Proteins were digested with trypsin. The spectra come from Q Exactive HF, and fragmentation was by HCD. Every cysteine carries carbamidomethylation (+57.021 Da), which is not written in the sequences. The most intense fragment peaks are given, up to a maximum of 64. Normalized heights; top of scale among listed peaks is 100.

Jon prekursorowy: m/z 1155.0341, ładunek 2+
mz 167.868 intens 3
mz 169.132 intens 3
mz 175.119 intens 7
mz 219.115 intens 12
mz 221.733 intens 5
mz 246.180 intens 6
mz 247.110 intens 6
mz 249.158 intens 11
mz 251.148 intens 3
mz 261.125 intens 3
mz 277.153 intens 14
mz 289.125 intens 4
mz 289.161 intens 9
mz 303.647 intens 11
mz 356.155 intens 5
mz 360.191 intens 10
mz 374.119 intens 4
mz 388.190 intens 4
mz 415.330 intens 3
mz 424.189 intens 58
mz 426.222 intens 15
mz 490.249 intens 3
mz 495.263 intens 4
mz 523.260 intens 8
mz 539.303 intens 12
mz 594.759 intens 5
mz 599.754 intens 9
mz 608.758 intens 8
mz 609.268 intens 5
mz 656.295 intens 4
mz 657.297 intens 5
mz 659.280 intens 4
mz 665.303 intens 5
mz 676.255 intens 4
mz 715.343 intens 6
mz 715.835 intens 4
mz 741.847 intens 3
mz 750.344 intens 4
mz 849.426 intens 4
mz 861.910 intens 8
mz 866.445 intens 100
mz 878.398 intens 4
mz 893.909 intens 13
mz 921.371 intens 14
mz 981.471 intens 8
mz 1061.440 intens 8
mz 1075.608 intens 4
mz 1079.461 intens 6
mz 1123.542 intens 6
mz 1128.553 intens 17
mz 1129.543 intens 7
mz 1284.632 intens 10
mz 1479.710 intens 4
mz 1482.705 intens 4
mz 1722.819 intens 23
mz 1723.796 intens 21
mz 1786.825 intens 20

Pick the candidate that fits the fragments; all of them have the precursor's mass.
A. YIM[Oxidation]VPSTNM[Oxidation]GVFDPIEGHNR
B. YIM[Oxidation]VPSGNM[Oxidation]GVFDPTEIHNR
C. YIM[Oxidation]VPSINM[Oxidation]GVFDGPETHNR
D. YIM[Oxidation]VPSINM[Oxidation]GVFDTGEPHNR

B. Looking at matched b and y ions, we get 8 for A, 13 for B, 8 for C and 8 for D.

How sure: 0.99
Fragment annotation: y1+ = 175.119; internal M[Oxidation]V-CO = 219.115; internal M[Oxidation]V = 247.110; a2+ = 249.158; internal IH = 251.148; internal IM[Oxidation] = 261.125; b2+ = 277.153; y2+ = 289.161; internal PSGN = 356.155; b3-CH4SO+ = 360.191; b3+ = 424.189; y3+ = 426.222; a4+ = 495.263; b4+ = 523.260; y4+ = 539.303; y7-NH3+ = 849.426; y16-CH4SO++ = 861.910; y7+ = 866.445; b8+ = 878.398; y16++ = 893.909; y8+ = 981.471; y11+ = 1284.632; y16-CH4SO+ = 1722.819; y16+ = 1786.825